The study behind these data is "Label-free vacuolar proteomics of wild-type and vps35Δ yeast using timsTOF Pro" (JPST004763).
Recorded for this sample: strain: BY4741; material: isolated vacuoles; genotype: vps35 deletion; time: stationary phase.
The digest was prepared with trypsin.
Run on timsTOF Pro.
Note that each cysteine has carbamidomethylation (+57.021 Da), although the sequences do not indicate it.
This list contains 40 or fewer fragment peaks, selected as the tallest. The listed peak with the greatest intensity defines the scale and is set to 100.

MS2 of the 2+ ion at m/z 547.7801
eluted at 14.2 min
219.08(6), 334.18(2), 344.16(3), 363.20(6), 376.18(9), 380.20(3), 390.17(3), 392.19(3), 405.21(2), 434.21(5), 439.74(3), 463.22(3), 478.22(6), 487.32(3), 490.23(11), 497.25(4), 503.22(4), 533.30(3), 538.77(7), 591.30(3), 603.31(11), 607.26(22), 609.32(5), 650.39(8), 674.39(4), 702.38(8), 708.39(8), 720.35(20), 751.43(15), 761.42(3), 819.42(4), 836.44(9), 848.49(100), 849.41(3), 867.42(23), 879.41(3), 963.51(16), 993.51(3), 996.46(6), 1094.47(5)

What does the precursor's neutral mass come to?
Computed: 1093.546 Da. Method: (m/z − 1.00728) × 2.

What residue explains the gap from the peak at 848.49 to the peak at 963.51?
The spacing of 115.02 matches aspartate (D), whose residue mass is 115.03.

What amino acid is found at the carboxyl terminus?
The residue is lysine (K).

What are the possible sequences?
MDPTYQLVK
Match probability: 99%

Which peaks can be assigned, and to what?
a2 = 219.08; internal YQL = 405.21; y4 = 487.32; internal PTYQ = 490.23; parent-H2O++ = 538.77; internal PTYQL = 603.31; y5 = 650.39; internal PTYQLV = 702.38; y6 = 751.43; y7 = 848.49; y8 = 963.51

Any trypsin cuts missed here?
Missed sites: 0.

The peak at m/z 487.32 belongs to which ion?
Identity of m/z 487.32: y4 - the last 4 residues (QLVK), charge 1+.